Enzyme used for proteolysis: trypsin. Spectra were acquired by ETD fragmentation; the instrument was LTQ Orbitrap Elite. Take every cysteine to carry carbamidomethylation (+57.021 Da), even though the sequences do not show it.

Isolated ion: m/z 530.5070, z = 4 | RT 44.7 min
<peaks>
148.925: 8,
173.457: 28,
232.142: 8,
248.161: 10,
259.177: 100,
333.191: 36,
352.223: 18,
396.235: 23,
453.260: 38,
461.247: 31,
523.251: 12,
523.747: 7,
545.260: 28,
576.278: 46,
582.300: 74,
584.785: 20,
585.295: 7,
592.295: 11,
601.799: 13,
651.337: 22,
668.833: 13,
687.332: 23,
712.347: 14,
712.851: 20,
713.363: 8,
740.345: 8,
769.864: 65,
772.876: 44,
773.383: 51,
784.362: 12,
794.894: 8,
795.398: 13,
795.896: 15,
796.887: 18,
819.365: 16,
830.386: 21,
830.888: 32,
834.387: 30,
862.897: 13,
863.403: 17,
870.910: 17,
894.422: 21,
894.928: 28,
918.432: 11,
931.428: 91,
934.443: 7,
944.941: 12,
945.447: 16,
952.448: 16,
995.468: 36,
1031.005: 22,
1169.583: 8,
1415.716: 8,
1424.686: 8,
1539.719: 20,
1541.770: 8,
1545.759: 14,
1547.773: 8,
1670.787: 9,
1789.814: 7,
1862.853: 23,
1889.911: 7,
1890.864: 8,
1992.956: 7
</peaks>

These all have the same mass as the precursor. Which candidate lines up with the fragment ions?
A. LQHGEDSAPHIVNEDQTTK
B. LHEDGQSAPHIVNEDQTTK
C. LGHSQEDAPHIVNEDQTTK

A, sequence LQHGEDSAPHIVNEDQTTK. Matches among the c and z ions: 28 for A, 20 for B and 19 for C.

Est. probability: 99%
Fragment matches: 259.18 c2, 931.43 z17++, 582.30 c5, 769.86 z14++, 773.38 c14++ isotope, 576.28 z5, 772.88 c14++, 453.26 c4, 995.47 c18++, 333.19 z3, 830.89 c15++ isotope, 461.25 z4, 834.39 z15++, 894.93 c16++ isotope, 545.26 c10++, 1862.85 z17+H, 396.24 c3, 651.34 c12++, 894.42 c16++, 830.39 c15++, 584.79 z10++, 712.85 z13++ isotope, 863.40 z16++ isotope, 952.45 c9, 945.45 c17++ isotope, 819.37 z7, 712.35 z13++, 862.90 z16++, 601.80 c11++, 668.83 z12++, 944.94 c17++, 784.36 c7, 918.43 z8, 592.30 y5, 248.16 y2, 1415.72 c13, 232.14 z2, 1169.58 z10+H, 934.44 y8